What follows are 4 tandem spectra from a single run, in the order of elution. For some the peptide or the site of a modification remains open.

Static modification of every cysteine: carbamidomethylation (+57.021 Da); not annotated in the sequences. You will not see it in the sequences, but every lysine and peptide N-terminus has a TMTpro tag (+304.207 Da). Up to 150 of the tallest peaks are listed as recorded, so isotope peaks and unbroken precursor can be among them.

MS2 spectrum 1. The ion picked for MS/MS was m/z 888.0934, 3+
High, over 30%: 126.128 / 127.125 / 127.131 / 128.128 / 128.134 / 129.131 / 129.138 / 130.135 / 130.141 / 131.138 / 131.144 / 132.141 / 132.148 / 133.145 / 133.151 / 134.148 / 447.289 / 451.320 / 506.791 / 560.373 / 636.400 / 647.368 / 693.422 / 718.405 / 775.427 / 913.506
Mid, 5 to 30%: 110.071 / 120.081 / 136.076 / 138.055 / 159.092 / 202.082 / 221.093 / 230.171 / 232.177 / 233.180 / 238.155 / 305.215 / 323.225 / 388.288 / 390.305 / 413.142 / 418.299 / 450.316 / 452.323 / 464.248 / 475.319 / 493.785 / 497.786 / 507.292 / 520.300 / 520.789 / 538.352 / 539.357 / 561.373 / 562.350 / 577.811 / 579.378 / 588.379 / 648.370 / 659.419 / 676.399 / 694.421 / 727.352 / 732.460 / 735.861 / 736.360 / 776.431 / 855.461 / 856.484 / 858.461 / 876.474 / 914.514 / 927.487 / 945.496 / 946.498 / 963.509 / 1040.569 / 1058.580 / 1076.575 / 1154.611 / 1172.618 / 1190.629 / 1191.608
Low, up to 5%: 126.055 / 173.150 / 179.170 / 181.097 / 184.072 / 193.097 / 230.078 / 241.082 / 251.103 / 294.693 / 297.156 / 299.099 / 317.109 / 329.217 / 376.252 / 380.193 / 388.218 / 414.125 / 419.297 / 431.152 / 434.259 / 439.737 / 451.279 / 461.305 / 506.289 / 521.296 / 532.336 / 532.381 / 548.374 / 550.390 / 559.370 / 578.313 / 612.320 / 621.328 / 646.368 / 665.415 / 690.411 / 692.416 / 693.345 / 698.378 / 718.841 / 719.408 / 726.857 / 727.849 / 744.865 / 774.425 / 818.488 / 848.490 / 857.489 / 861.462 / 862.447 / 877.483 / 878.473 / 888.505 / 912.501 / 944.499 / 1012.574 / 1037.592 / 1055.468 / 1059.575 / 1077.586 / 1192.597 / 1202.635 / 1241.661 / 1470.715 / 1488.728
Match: IGGDAGTSLNS(+79.97)NDYGYGGQK
Assignment confidence: good, 85%
Also possible: IGGDAGTS(+79.97)LNSNDYGYGGQK - speculative, 10%
Too few site-determining ions to place the modification firmly.
Modified residues: phosphorylation on S11 | Matched intensity: 75% | Protein match: Far upstream element-binding protein 1 (FUBP1, Q96AE4) | Protein positions: 45-64
Peak labels under the best match: 126.128 -> reporter ion; 127.125 -> reporter ion; 127.131 -> reporter ion; 128.128 -> reporter ion; 128.134 -> reporter ion; 129.131 -> reporter ion; 129.138 -> reporter ion; 130.135 -> reporter ion; 130.141 -> reporter ion; 131.138 -> reporter ion; 131.144 -> reporter ion; 132.141 -> reporter ion; 132.148 -> reporter ion; 133.145 -> reporter ion; 133.151 -> reporter ion; 134.148 -> reporter ion; 136.076 -> immonium Y; 193.097 -> int(YG-CO); 202.082 -> int(ND-CO); 221.093 -> int(YG); 230.078 -> int(ND); 305.215 -> whole tag; 390.305 -> a1; 418.299 -> b1; 451.320 -> y1; 452.323 -> y1 M+1; 475.319 -> b2; 532.336 -> b3; 562.350 -> y2-NH3; 579.378 -> y2; 636.400 -> y3; 647.368 -> b4; 648.370 -> b4 M+1; 676.399 -> y4-NH3; 690.411 -> a5; 693.422 -> y4; 694.421 -> y4 M+1; 718.405 -> b5; 719.408 -> b5 M+1; 775.427 -> b6; 776.431 -> b6 M+1; 856.484 -> y5; 857.489 -> y5 M+1; 858.461 -> b7-H2O; 876.474 -> b7; 877.483 -> b7 M+1; 913.506 -> y6; 914.514 -> y6 M+1; 945.496 -> b8-H2O; 946.498 -> b8-H2O M+1; 963.509 -> b8; 1058.580 -> b9-H2O; 1059.575 -> b9-H2O M+1; 1172.618 -> b10-H2O; 1190.629 -> b10; 1488.728 -> b13-H3PO4

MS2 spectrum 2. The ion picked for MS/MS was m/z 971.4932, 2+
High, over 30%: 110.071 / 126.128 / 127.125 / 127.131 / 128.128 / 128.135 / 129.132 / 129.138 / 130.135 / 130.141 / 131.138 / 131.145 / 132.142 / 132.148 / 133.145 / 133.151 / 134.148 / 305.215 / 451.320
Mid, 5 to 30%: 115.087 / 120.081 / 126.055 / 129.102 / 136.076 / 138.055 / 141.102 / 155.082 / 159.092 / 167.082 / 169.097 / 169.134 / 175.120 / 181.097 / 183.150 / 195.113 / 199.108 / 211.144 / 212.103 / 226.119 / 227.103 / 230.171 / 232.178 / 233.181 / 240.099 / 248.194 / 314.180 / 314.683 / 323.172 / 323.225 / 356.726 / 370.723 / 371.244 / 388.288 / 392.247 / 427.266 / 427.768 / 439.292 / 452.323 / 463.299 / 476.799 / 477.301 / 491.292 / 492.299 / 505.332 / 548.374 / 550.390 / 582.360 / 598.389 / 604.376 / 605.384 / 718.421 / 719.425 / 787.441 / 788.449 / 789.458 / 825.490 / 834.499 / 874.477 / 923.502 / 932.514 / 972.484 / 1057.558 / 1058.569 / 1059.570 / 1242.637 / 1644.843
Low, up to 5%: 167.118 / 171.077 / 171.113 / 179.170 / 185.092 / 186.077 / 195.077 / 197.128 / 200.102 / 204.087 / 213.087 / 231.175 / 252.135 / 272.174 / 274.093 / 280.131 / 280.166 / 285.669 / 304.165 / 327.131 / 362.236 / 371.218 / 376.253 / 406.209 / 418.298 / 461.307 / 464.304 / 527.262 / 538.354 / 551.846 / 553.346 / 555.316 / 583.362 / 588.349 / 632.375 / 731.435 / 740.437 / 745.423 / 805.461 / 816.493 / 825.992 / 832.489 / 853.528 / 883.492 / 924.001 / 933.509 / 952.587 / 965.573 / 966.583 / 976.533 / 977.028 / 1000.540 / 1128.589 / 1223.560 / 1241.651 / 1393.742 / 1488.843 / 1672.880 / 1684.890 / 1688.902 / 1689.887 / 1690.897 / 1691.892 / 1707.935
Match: WLNS(+79.97)PNTYMK
Assignment confidence: firm, 98%
Modified residues: phosphorylation on S4 | Matched intensity: 68% | Protein match: Gamma-adducin (ADD3, Q9UEY8) | Protein positions: 439-448
Peak labels: 126.128 -> reporter ion; 127.125 -> reporter ion; 127.131 -> reporter ion; 128.128 -> reporter ion; 128.135 -> reporter ion; 129.132 -> reporter ion; 129.138 -> reporter ion; 130.135 -> reporter ion; 130.141 -> reporter ion; 131.138 -> reporter ion; 131.145 -> reporter ion; 132.142 -> reporter ion; 132.148 -> reporter ion; 133.145 -> reporter ion; 133.151 -> reporter ion; 134.148 -> reporter ion; 136.076 -> immonium Y; 159.092 -> immonium W; 305.215 -> whole tag; 451.320 -> y1; 452.323 -> y1 M+1; 463.299 -> a1; 464.304 -> a1 M+1; 491.292 -> b1; 492.299 -> b1 M+1; 582.360 -> y2; 583.362 -> y2 M+1; 604.376 -> b2; 605.384 -> b2 M+1; 718.421 -> b3; 719.425 -> b3 M+1; 745.423 -> y3; 787.441 -> b4-H3PO4; 788.449 -> b4-H3PO4 M+1; 789.458 -> b4-H3PO4 M+2; 1057.558 -> y6

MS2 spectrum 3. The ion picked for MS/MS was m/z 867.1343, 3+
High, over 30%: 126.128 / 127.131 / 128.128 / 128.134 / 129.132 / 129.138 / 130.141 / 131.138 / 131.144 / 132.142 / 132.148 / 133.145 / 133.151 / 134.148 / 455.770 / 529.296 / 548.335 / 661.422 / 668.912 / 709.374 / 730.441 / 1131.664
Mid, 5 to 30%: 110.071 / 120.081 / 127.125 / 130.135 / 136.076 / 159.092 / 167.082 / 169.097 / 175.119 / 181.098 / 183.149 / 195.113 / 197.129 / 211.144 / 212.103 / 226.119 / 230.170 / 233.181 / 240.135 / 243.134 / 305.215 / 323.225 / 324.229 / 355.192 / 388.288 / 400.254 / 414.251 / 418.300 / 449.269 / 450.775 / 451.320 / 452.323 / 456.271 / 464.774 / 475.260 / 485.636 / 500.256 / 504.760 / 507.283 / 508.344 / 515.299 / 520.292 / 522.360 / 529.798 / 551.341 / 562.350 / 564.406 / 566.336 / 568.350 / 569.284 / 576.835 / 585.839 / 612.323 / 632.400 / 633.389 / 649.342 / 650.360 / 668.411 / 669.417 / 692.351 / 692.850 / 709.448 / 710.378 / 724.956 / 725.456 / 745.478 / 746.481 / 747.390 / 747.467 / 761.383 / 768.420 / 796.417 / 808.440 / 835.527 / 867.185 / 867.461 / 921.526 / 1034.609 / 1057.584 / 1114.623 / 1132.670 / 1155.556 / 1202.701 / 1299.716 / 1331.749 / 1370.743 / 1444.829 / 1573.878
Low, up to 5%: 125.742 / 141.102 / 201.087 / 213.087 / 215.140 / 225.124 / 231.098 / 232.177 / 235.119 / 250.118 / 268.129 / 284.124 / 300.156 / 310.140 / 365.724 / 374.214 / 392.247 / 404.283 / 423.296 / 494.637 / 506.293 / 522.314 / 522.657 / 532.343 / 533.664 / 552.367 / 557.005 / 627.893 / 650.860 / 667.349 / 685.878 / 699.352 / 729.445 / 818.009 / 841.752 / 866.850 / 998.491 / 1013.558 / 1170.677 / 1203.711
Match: GSVIS(+79.97)PTELEAPILVPHTAQR
Assignment confidence: firm, 98%
Modified residues: phosphorylation on S5 | Matched intensity: 64% | Protein match: Vacuolar protein sorting-associated protein 52 homolog (VPS52, Q8N1B4) | Protein positions: 351-371
Peak labels: 110.071 -> immonium H; 126.128 -> reporter ion; 127.125 -> reporter ion; 127.131 -> reporter ion; 128.128 -> reporter ion; 128.134 -> reporter ion; 129.132 -> reporter ion; 129.138 -> reporter ion; 130.135 -> reporter ion; 130.141 -> reporter ion; 131.138 -> reporter ion; 131.144 -> reporter ion; 132.142 -> reporter ion; 132.148 -> reporter ion; 133.145 -> reporter ion; 133.151 -> reporter ion; 134.148 -> reporter ion; 141.102 -> int(AP-CO); 169.097 -> int(AP); 175.119 -> y1; 183.149 -> int(PI-CO); 197.129 -> int(VP); 201.087 -> int(EA); 211.144 -> int(PI); 213.087 -> int(TE-H2O); 215.140 -> int(EL-CO); 225.124 -> int(EL-H2O); 231.098 -> int(TE); 235.119 -> int(PH); 243.134 -> int(EL); 305.215 -> whole tag; 324.229 -> int(PIL); 355.192 -> y6²⁺; 374.214 -> y3; 423.296 -> int(PILV); 449.269 -> b2; 475.260 -> y4; 548.335 -> b3; 566.336 -> y10²⁺; 612.323 -> y5; 661.422 -> b4; 692.351 -> y6-NH3; 709.374 -> y6; 710.378 -> y6 M+1; 730.441 -> b5-H3PO4; 808.440 -> y7; 921.526 -> y8; 1034.609 -> y9; 1057.584 -> b8-H3PO4; 1131.664 -> y10; 1132.670 -> y10 M+1; 1155.556 -> b8; 1170.677 -> b9-H3PO4; 1202.701 -> y11; 1203.711 -> y11 M+1; 1299.716 -> b10-H3PO4; 1331.749 -> y12; 1370.743 -> b11-H3PO4; 1444.829 -> y13; 1573.878 -> y14

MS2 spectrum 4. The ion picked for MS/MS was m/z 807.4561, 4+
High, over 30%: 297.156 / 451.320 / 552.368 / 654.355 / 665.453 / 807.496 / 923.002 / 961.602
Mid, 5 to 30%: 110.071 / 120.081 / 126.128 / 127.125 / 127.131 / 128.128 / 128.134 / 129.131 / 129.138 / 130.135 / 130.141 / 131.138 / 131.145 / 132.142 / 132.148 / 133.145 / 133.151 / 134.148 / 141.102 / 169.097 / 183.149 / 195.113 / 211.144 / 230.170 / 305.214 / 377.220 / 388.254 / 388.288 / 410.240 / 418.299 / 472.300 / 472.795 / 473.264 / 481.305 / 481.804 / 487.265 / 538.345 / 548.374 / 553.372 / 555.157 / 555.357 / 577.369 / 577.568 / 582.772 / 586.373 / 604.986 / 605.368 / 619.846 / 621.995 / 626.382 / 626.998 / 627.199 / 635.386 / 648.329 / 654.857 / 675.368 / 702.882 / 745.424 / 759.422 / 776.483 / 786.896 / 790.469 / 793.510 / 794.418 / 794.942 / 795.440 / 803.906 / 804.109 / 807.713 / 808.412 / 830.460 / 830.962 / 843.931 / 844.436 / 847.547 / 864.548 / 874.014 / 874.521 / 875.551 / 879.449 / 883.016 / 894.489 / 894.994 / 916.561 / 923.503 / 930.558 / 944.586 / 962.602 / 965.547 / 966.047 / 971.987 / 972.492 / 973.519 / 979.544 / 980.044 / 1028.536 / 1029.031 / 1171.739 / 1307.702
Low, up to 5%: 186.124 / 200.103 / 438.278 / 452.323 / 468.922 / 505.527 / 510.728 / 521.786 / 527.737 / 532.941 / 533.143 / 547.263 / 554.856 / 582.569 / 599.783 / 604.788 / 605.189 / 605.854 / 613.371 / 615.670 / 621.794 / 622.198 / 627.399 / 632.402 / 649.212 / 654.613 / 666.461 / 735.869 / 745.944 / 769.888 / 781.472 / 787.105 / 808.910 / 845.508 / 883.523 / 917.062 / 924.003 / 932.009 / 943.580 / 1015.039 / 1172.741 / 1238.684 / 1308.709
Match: LSLTRS(+79.97)PVS(+79.97)PLAAQGIPLPAQLTK
Assignment confidence: fair, 80%
Also possible: LS(+79.97)LTRSPVS(+79.97)PLAAQGIPLPAQLTK - speculative, 10%; LSLT(+79.97)RSPVS(+79.97)PLAAQGIPLPAQLTK - speculative, 5%
Too few site-determining ions to place the modification firmly.
Protein match: BTB/POZ domain-containing protein KCTD15 (KCTD15, Q96SI1) | Protein positions: 30-53
Peak labels under the best match: 126.128 -> reporter ion; 127.125 -> reporter ion; 127.131 -> reporter ion; 128.128 -> reporter ion; 128.134 -> reporter ion; 129.131 -> reporter ion; 129.138 -> reporter ion; 130.135 -> reporter ion; 130.141 -> reporter ion; 131.138 -> reporter ion; 131.145 -> reporter ion; 132.142 -> reporter ion; 132.148 -> reporter ion; 133.145 -> reporter ion; 133.151 -> reporter ion; 134.148 -> reporter ion; 141.102 -> int(PA-CO); 169.097 -> int(PA); 183.149 -> int(PL-CO); 200.103 -> int(AQ); 211.144 -> int(PL); 297.156 -> int(PAQ); 305.214 -> whole tag; 388.254 -> y4-H2O²⁺; 410.240 -> int(LPAQ); 418.299 -> b1; 451.320 -> y1; 452.323 -> y1 M+1; 472.300 -> y6-H2O²⁺; 472.795 -> b6-H3PO4²⁺; 481.305 -> y6²⁺; 481.804 -> y6²⁺ M+1; 521.786 -> b6²⁺; 552.368 -> y2; 553.372 -> y2 M+1; 577.369 -> y8-H2O²⁺; 586.373 -> y8²⁺; 619.846 -> b8²⁺; 654.355 -> b9-H3PO4²⁺; 654.857 -> b9-H3PO4²⁺ M+1; 665.453 -> y3; 666.461 -> y3 M+1; 702.882 -> b10-H3PO4²⁺; 759.422 -> b11-H3PO4²⁺; 776.483 -> y4-NH3; 793.510 -> y4; 794.942 -> b12-H3PO4²⁺; 795.440 -> b12-H3PO4²⁺ M+1; 830.460 -> b13-H3PO4²⁺; 830.962 -> b13-H3PO4²⁺ M+1; 843.931 -> b12²⁺; 844.436 -> b12²⁺ M+1; 864.548 -> y5; 879.449 -> b13²⁺; 894.489 -> b14-H3PO4²⁺; 894.994 -> b14-H3PO4²⁺ M+1; 923.002 -> b15-H3PO4²⁺; 923.503 -> b15-H3PO4²⁺ M+1; 924.003 -> b15-H3PO4²⁺ M+2; 944.586 -> b6-H3PO4; 961.602 -> y6; 962.602 -> y6 M+1; 971.987 -> b15²⁺; 972.492 -> b15²⁺ M+1; 979.544 -> b16-H3PO4²⁺; 980.044 -> b16-H3PO4²⁺ M+1; 1028.536 -> b16²⁺; 1029.031 -> b16²⁺ M+1; 1171.739 -> y8; 1172.741 -> y8 M+1; 1238.684 -> b8; 1307.702 -> b9-H3PO4; 1308.709 -> b9-H3PO4 M+1

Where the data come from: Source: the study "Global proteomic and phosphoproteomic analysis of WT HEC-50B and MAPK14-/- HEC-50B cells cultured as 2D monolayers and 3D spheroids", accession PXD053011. organism=Homo sapiens. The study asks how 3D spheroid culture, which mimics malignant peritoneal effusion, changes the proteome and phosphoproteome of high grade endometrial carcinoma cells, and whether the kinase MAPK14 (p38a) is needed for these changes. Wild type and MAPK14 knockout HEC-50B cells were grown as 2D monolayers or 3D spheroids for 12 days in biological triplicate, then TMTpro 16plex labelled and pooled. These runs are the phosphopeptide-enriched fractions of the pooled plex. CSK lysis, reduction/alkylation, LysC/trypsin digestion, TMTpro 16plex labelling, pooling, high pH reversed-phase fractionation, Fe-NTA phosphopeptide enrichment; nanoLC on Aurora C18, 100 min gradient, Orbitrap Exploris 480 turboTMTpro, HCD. The sample: strain: HEC-50B; material: cells; time: 12 days culture; extract: phosphopeptides (Fe-NTA enrichment); mixed conditions: wild type and MAPK14 knockout, 2D monolayer and 3D spheroid; fraction: 4. Protease used: trypsin. The measurements used Orbitrap Exploris 480 as the mass spectrometer and HCD for fragmentation.